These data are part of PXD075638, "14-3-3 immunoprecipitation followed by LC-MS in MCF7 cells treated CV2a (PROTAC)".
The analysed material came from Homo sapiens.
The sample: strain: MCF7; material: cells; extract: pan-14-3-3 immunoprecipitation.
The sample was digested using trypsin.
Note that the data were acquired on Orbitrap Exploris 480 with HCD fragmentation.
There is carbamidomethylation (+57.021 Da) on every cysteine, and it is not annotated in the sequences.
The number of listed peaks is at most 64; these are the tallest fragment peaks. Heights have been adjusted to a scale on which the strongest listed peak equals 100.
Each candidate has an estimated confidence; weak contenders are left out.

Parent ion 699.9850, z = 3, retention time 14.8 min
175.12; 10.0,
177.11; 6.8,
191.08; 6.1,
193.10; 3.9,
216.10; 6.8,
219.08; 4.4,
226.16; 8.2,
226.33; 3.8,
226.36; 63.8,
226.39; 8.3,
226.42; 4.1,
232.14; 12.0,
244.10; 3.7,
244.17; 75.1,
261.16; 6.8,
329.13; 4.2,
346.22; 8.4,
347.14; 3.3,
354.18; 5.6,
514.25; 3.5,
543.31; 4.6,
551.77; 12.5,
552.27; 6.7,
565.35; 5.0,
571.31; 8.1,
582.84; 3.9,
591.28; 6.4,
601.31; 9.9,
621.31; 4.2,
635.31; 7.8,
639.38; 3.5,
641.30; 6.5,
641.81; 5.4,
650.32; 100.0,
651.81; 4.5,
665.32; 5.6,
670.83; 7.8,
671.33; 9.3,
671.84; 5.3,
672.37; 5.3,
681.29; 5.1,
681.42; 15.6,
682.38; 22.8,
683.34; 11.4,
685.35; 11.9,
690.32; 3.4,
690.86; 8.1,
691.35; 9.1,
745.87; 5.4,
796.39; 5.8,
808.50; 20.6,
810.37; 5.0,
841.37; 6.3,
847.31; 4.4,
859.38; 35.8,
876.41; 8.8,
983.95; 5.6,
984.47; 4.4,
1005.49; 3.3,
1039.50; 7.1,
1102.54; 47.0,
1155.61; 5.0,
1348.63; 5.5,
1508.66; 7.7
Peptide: MSQCTSSTIPSSSQEKDPK, probability 0.90
Mods: only the fixed ones | Formula: C83H140N24O35S2 | Calculated mass: 2096.9354 Da | Precursor mass error: -1.1 ppm | Intensity explained: 39% | Bonds covered: 8 of 18 | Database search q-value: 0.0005 | Source protein: Nuclear receptor coactivator 3 (NCOA3, Q9Y6Q9) | Residues: 766-784 | Order taken from the database: S6-I9, S11-D17, P18-K19
Identified fragments:
650.32: y12-NH3^2
244.17: y2
1102.54: y10
551.77: y10^2
876.41: y16^2
226.16: y2-H2O
191.08: a2
796.39: y15^2
983.95: y18^2
745.87: y14^2
219.08: b2
329.13: b3-H2O
1005.49: y9
347.14: b3